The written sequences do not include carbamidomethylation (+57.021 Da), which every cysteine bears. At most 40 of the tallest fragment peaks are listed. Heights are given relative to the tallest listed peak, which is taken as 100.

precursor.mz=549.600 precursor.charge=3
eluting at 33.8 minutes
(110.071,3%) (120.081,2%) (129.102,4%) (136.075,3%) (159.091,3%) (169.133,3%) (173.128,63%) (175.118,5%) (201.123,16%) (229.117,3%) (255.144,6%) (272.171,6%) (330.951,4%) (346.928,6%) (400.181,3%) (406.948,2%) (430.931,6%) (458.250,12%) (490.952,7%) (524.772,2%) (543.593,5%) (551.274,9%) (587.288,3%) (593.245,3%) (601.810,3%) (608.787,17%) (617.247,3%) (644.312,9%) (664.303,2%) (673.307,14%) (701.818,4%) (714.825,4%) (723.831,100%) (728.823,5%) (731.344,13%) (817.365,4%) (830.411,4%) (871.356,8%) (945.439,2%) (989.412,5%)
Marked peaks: y12^2+ (723.831); a2 (173.128); y10^2+ (608.787); b2 (201.123); y11^2+ (673.307); y6 (731.344); y3 (458.250); y9^2+ (551.274); y5 (644.312); y2 (272.171); y2-NH3 (255.144); y1 (175.118); prec-H2O^3+ (543.593); y12-H2O^2+ (714.825); b7 (817.365); y7 (830.411); immonium W (159.091); y4 (587.288); b7-H2O^2+ (400.181); y8 (945.439); y11-H2O^2+ (664.303)
Proposed sequence: SLTEDRDVSGEWPR
Confidence: very likely, 90%
Mods: none | Elemental formula: C69H107N21O26 | Bond coverage: 12 of 13

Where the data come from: organism=Homo sapiens. Fragment ions were generated by HCD.